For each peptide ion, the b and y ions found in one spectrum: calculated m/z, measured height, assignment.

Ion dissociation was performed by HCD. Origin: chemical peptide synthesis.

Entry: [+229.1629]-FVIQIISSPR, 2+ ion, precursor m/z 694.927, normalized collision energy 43
175.119 300 y1
272.172 370 y2
359.204 100 y3
377.239 999 b1
446.236 150 y4
476.307 859 b2
559.320 160 y5
589.391 559 b3
672.404 160 y6
717.450 939 b4
800.462 170 y7
830.534 360 b5
913.547 200 y8
943.618 70 b6
1012.615 180 y9
1030.650 40 b7
1214.735 40 b9

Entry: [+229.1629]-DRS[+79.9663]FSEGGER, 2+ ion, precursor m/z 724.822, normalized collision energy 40
175.119 999 y1
304.162 50 y2
345.197 420 b1
418.204 689 y4
501.298 260 b2
547.247 80 y5
634.279 110 y6
781.348 270 y7

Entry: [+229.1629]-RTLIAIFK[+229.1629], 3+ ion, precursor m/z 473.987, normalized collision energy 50
193.639 400 b1++
244.163 679 b2++
300.705 450 b3++
357.247 250 b4++
376.276 999 y1
386.271 320 b1
392.766 160 b5++
449.308 10 b6++
487.319 170 b2
523.344 929 y2
600.403 450 b3
636.428 120 y3
707.465 120 y4
713.487 450 b4
784.524 270 b5
897.608 20 b6

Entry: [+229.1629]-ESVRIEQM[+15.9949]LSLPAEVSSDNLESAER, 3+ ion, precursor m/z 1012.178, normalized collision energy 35
175.119 266 y1
304.162 17 y2
351.211 67 b4++
359.213 83 b1
375.199 50 y3
446.245 33 b2
462.231 250 y4
472.274 200 b6++
536.303 100 b7++
545.313 50 b3
591.273 83 y5
609.821 150 b8++
666.363 166 b9++
704.357 100 y6
709.879 599 b10++
766.421 383 b11++
808.892 33 y15++
814.948 33 b12++
818.400 599 y7
850.466 83 b13++
914.987 250 b14++
933.427 100 y8
943.541 100 b6
964.522 67 b15++
1008.038 17 b16++
1020.459 283 y9
1071.600 33 b7
1107.491 816 y10
1109.067 50 b18++
1206.560 483 y11
1335.602 266 y12
1406.639 250 y13
1418.751 50 b10
1503.692 999 y14
1531.835 117 b11
1616.776 83 y15
1703.808 67 y16

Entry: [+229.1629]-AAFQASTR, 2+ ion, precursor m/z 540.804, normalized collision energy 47
175.119 999 y1
276.167 100 y2
301.207 420 b1
363.199 110 y3
372.244 799 b2
434.236 80 y4
519.313 639 b3
562.294 90 y5
647.371 599 b4
709.363 100 y6
718.409 170 b5
780.400 140 y7

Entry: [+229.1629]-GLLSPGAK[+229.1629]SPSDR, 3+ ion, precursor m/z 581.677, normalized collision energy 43
175.119 999 y1
287.192 380 b1
290.146 40 y2
400.276 709 b2
459.764 30 y6++
474.231 180 y4
495.283 50 y7++
513.360 470 b3
523.793 30 y8++
561.263 140 y5
572.320 300 y9++
591.884 120 b8++
600.392 470 b4
615.836 130 y10++
635.400 90 b9++
672.378 60 y11++
754.466 100 b6
784.956 120 b12++
825.503 70 b7
918.521 20 y6
1046.579 30 y8
1143.632 130 y9
1230.664 70 y10

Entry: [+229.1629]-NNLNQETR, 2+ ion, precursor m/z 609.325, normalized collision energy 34
175.119 280 y1
276.167 999 y2
344.213 130 b1
458.256 150 b2
533.268 50 y4
571.340 190 b3
647.311 70 y5
685.383 150 b4
760.395 90 y6
813.442 210 b5
874.438 70 y7
942.484 629 b6
1043.532 120 b7

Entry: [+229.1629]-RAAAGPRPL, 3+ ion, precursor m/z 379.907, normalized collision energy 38
132.102 10 y1
193.639 360 b1++
229.155 779 y2
241.658 90 y4++
264.676 80 b3++
270.169 20 y5++
300.195 70 b4++
328.706 999 b5++
341.206 20 y7++
377.232 160 b6++
385.256 100 y3
482.309 310 y4
528.346 40 b3
539.330 509 y5
599.383 40 b4
610.367 340 y6
656.404 130 b5
681.404 120 y7
752.441 170 y8
753.457 100 b6

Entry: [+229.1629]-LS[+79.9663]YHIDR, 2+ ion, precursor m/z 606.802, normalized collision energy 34
175.119 999 y1
290.146 120 y2
343.254 180 b1
403.230 80 y3
405.691 60 b4++
510.253 40 b2
519.747 20 b6++
540.289 130 y4
703.352 180 y5
810.375 40 b4
923.459 20 b5
1038.486 60 b6